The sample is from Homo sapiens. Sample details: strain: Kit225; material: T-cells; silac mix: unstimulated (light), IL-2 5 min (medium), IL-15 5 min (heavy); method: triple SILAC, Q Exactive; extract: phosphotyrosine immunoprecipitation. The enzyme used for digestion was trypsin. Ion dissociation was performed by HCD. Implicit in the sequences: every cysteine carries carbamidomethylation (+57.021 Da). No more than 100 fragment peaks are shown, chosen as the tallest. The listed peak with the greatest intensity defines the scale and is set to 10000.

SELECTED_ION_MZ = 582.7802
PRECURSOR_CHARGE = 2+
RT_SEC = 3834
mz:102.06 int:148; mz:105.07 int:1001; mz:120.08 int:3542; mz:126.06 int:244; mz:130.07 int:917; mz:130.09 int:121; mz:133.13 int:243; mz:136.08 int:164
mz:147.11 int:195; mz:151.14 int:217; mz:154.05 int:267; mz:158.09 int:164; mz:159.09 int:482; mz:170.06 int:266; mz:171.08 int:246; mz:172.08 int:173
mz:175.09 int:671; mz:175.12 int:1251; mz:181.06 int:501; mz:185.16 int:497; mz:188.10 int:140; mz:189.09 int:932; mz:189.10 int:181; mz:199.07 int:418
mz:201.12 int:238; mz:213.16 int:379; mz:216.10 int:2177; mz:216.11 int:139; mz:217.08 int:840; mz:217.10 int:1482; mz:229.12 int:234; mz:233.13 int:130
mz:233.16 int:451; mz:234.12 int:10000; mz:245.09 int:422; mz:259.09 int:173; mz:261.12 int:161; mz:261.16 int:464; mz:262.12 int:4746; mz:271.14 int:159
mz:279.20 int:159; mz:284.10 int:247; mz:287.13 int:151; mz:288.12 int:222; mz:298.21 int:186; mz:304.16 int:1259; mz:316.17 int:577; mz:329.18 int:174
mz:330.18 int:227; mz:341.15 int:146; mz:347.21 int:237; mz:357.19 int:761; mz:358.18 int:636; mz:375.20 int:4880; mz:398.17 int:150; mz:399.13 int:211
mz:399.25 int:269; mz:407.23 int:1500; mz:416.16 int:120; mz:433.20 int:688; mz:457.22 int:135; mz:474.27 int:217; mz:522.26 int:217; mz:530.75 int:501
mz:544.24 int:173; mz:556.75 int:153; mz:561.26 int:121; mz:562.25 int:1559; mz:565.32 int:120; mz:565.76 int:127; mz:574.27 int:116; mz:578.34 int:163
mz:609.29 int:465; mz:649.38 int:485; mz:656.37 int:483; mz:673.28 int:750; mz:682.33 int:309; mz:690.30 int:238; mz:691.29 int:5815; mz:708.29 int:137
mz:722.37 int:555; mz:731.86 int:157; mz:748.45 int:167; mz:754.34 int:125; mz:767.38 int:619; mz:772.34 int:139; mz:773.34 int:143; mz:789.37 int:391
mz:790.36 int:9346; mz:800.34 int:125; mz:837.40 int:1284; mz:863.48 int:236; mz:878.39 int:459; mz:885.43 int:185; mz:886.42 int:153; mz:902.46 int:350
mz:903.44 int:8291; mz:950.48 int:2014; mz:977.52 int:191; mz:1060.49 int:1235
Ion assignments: 175.12 y1 +R; 304.16 y2 +Q(+0.98); 433.20 y3 +E; 562.25 y4 +E; 691.29 y5 +E; 790.36 y6 +V; 903.44 y7 +L; 262.12 b2 +NF; 375.20 b3 +L; 474.27 b4 +V; 158.09 y1-NH3; 287.13 y2-NH3; 544.24 y4-H2O; 673.28 y5-H2O; 772.34 y6-H2O; 773.34 y6-NH3; 885.43 y7-H2O; 886.42 y7-NH3; 245.09 b2-NH3; 357.19 b3-H2O; 358.18 b3-NH3; 234.12 a2; 347.21 a3; 574.27 prec-NH3^2; 185.16 int LV-CO; 201.12 int VE-CO; 213.16 int LV; 229.12 int VE; 233.16 int FL-CO; 259.09 int EE; 261.16 int FL; 102.06 immonium E; 120.08 immonium F
Proposed sequence: NFLVEEEQ(+0.98)R - 0.99
PTMs: deamidation on Q8; Chemical formula: C50H77N13O19; Monoisotopic mass: 1163.5459 Da; Precursor mass error: -0.0 ppm; Matched intensity: 67%; Bonds covered: 7 of 8; Species: Homo sapiens; Precursor neutral mass: 1163.546 Da; Order not shown by the fragments: N1-F2